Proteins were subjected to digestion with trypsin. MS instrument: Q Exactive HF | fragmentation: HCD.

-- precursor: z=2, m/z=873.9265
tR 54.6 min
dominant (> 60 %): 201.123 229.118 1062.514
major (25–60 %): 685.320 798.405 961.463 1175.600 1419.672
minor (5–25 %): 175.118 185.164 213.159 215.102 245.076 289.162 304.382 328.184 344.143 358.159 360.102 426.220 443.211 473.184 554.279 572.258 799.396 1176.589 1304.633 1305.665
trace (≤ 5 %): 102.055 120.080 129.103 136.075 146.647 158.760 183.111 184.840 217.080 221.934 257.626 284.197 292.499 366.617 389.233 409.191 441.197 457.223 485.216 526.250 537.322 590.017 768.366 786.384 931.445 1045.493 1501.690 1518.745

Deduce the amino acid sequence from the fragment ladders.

The precursor at m/z 873.9265, charge 2+, has a neutral mass of 1745.838 Da.

y ions, from the C-terminus, starting at water plus a proton (19.018):
y1 175.118: +156.100 = R
y2 289.162: +114.044 = N
y3 426.220: +137.058 = H
y4 554.279: +128.059 = Q
y5 685.320: +131.041 = M
y6 798.405: +113.085 = L/I
y7 961.463: +163.058 = Y
y8 1062.514: +101.051 = T
y9 1175.600: +113.086 = L/I
y10 1304.633: +129.033 = E
y11 1419.672: +115.039 = D
y12 1518.745: +99.073 = V
Beyond the last y ion, up to the whole peptide (MH+): 228.10 = maybe D + L/I, or E + V, or M + P, or N + N; order not shown

b ladder as read from the N-terminus, with a proton (1.007) as the base:
b2 229.118: +228.111 = maybe D + L/I, or E + V, or M + P; order not shown
b3 328.184: +99.066 = V
b4 443.211: +115.027 = D
b5 572.258: +129.047 = E
b7 786.384: +214.126 = maybe L/I + T; order not shown

Reading, N- to C-terminus: (228.111 Da)VDELTYLMQHNR (unresolved stretches are given as masses). L stands for leucine or isoleucine, which have the same mass.

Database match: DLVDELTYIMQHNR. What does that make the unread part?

Gap 228.111 -> DL (228.111)
The whole peptide comes to 1745.841 Da, against 1745.838 measured.

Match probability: 99%
Ions assigned:
175.118  y1+
289.162  y2+
426.220  y3+
554.279  y4+
685.320  y5+
798.405  y6+
961.463  y7+
1062.514  y8+
1175.600  y9+
1304.633  y10+
1419.672  y11+
1518.745  y12+
229.118  b2+
328.184  b3+
443.211  b4+
572.258  b5+
786.384  b7+
409.191  y3-NH3+
1045.493  y8-NH3+
1501.690  y12-NH3+
768.366  b7-H2O+
931.445  b8-H2O+
201.123  a2+
185.164  int. LV-CO
213.159  int. LV
215.102  int. VD
217.080  int. DE-CO
245.076  int. DE
344.143  int. VDE
358.159  int. DEL
102.055  immonium E
136.075  immonium Y